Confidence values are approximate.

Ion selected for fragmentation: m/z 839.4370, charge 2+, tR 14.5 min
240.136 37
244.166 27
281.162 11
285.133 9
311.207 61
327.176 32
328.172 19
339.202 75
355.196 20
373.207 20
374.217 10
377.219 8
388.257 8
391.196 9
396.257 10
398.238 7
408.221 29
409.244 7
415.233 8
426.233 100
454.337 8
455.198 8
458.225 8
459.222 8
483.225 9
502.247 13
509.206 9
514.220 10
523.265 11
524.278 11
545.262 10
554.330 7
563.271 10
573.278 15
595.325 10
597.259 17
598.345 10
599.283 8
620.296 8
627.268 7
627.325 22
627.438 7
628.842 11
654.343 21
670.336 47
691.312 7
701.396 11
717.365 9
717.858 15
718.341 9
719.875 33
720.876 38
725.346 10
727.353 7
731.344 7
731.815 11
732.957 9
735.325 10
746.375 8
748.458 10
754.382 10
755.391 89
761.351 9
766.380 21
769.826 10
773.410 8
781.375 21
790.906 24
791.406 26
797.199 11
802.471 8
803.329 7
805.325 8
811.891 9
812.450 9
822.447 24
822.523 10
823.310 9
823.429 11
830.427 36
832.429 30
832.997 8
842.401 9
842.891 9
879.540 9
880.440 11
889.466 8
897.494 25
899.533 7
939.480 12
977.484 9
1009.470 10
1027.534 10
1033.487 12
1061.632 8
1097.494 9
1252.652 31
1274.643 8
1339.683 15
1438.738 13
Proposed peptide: PAAVSPEEPVKAEEPK
Confidence: almost certain
Also possible: none close
Formula: C74H120N18O26; Calculated monoisotopic mass: 1676.8621 Da; Intensity explained: 54%; Cleavages seen: 12 of 15; Order not fixed by the main ion series: P6-E8, P9-V10
Interpreted peaks: 426.233 [b5]; 755.391 [y14++]; 339.202 [b4]; 311.207 [a4]; 670.336 [y12++]; 240.136 [b3]; 830.427 [prec-H2O++]; 719.875 [y13++]; 1252.652 [y11]; 408.221 [b5-H2O]; 244.166 [y2]; 791.406 [y15++ 13C]; 897.494 [y8]; 790.906 [y15++]; 781.375 [b8]; 654.343 [int. PVKAEE]; 766.380 [b15++]; 373.207 [y3]; 355.196 [y3-H2O]; 717.858 [b14++]; 1339.683 [y12]; 573.278 [y5]; 1438.738 [y13]; 502.247 [y4]; 701.396 [y6]; 396.257 [int. PVKA]; 977.484 [b10]; 458.225 [int. KAEE]; 746.375 [y14-H2O++]; 398.238 [a5]

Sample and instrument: Organism(s): Flavobacterium sp. F52. Recorded for this sample: strain: DSM2064 (UW101); material: whole cells; medium: minimal A medium with glucose. Enzymatic digestion was performed using trypsin. Data acquired on Orbitrap Fusion.